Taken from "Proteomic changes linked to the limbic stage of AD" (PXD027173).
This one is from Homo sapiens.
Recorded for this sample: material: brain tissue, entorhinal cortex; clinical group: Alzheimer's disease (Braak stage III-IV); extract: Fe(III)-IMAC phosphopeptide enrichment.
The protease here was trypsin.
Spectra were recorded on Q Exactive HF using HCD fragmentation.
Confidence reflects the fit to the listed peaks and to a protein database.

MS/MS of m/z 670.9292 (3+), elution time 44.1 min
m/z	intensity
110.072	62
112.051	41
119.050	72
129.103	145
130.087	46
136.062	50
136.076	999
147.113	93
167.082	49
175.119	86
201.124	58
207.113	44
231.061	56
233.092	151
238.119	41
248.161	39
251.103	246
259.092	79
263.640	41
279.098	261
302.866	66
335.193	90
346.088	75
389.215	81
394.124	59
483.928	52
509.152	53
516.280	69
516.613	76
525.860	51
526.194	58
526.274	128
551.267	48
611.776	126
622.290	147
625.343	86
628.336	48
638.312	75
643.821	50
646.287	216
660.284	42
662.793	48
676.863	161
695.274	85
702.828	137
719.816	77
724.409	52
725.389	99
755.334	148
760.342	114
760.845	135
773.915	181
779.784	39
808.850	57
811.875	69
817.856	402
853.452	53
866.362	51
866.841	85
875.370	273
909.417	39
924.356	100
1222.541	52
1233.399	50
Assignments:
147.11 → y1
248.16 → y2
335.19 → y3
551.27 → y5
909.42 → y8
1222.54 → y11
611.78 → y11 2+
695.27 → y12 2+
866.84 → y15 2+
924.36 → y16 2+
279.10 → b2
394.12 → b3
509.15 → b4
129.10 → y1-H2O
130.09 → y1-NH3
646.29 → y12-H3PO4 2+
702.83 → y13-H3PO4 2+
760.34 → y14-H3PO4 2+
817.86 → y15-H3PO4 2+
875.37 → y16-H3PO4 2+
251.10 → a2
231.06 → int. DD
346.09 → int. DDD
136.08 → imm Y
760.85 → y14-H3PO4 2+ M+1
Interpretation: YDDDIS[+79.9663]PSEDKDTDSTK
Reliability: 99%
Calculated monoisotopic mass: 2009.7627 Da; Mass error: +1.5 ppm; Protein: Kinesin light chain 1 (KLC1, Q07866); Observed mass: 2009.766 Da; Stretches of unproven order: P7-E9, D10-D12, T13-D14